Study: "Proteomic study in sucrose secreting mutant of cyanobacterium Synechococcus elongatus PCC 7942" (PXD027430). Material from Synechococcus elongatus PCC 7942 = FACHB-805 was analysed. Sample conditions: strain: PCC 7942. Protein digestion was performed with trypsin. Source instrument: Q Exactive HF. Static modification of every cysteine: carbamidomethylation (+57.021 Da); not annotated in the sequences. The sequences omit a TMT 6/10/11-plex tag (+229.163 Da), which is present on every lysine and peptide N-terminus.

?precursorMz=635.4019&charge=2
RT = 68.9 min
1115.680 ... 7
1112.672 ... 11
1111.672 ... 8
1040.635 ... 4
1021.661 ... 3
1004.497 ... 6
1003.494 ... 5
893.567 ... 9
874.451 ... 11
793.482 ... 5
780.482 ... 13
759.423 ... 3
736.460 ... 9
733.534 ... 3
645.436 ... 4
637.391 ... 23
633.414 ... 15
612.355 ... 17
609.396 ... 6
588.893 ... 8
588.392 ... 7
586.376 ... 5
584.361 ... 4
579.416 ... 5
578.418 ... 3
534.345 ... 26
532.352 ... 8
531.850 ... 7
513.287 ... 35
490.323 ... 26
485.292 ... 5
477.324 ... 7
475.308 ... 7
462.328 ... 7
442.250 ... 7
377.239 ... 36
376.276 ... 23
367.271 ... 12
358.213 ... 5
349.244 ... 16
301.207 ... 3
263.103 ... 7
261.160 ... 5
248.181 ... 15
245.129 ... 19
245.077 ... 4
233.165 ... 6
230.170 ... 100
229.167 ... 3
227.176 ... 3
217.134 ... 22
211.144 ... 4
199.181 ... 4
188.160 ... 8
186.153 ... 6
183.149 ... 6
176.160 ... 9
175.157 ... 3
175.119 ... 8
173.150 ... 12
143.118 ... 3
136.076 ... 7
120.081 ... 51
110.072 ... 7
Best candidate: FLFVGTK
P(correct): 99%
Also possible: nothing close
Mass error: -0.5 ppm
Share of listed intensity explained: 51%
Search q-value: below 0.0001
Order not shown by the fragments: none
Fragment annotation:
intact tag 230.170
Imm-F 120.081
b1 377.239
y3 534.345
b2 490.323
b3 637.391
y1 376.276
a1 349.244
y4 633.414
y5 780.482
y6 893.567
b4 736.460
y2 477.324
a2 462.328
a3 609.396
b5 793.482